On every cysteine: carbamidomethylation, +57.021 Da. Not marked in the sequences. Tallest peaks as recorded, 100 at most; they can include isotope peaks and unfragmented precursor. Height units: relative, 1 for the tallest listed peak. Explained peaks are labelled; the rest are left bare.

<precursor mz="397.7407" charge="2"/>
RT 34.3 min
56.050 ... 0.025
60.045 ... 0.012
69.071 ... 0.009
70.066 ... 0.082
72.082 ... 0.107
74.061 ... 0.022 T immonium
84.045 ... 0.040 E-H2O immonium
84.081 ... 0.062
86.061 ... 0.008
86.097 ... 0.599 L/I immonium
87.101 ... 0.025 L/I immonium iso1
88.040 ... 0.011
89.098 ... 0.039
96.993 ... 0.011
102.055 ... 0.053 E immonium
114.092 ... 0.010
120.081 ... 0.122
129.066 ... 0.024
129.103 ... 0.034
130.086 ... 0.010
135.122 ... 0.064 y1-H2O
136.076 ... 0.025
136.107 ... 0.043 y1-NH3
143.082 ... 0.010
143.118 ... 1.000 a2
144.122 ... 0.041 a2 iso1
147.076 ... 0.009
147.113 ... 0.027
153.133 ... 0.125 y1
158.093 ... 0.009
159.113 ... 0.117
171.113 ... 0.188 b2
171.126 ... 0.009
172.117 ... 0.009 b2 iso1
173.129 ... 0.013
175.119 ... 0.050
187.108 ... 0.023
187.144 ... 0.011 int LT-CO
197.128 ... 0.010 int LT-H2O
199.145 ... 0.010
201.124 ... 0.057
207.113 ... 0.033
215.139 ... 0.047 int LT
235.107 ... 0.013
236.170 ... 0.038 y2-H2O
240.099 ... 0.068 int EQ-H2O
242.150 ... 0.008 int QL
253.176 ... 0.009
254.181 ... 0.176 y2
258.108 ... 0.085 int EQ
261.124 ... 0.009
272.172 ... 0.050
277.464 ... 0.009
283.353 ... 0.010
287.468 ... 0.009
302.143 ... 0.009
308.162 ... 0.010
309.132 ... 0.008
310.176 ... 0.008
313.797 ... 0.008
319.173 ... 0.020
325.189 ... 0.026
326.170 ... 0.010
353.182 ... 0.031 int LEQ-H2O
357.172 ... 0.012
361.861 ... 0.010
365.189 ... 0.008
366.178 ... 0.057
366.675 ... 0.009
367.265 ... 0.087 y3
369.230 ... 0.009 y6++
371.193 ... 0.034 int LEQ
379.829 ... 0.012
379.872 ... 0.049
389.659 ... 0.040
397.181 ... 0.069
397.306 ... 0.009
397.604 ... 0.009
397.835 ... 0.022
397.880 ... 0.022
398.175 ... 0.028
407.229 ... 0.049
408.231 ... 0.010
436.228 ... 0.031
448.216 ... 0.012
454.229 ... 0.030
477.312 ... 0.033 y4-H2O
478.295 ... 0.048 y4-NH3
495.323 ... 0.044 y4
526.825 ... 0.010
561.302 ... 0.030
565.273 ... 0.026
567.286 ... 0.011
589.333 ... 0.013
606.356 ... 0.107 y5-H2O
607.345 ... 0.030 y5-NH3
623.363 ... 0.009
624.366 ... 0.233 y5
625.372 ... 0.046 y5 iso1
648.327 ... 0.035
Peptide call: GLEQLTK(+6.02)
Estimated confidence: 99%
Molecular formula: C28[13C]6H61N9O12
Calculated monoisotopic mass: 793.4641 Da
Precursor error: +3.5 ppm
Bonds covered: 6 of 6
Precursor neutral mass: 793.467 Da

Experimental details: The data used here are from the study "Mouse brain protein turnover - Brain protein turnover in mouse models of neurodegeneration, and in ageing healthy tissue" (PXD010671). The sample was taken from Mus musculus. Sample details: medium: heavy lysine (13C6-lysine) diet. Protease used: trypsin. Which instrument and fragmentation? Q Exactive and HCD.